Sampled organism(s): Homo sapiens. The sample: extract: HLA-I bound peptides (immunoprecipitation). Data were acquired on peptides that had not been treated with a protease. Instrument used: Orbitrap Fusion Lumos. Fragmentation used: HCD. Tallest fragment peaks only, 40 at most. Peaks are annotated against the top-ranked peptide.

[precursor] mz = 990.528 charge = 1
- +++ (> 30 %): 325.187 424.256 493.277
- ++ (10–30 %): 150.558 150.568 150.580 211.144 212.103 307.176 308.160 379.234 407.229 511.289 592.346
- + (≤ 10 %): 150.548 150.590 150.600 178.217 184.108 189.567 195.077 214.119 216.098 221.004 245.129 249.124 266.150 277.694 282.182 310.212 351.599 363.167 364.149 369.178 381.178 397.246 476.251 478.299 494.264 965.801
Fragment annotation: 381.18 (y3 +NTF) | 212.10 (b2 +NP) | 325.19 (b3 +I) | 424.26 (b4 +V) | 511.29 (b5 +S) | 249.12 (y2-H2O) | 363.17 (y3-H2O) | 407.23 (b4-NH3) | 493.28 (b5-H2O) | 494.26 (b5-NH3) | 592.35 (b6-H2O) | 184.11 (a2) | 211.14 (int PI) | 214.12 (int VN) | 216.10 (int NT) | 310.21 (int PIV) | 397.25 (int PIVS)
Peptide: NPIVSVNTF, probability 0.99
Modified residues: none
Elemental formula: C45H71N11O14
Bonds covered: 5 of 8
Neutral mass: 989.521 Da
Stretches of unproven order: N1-P2, N7-F9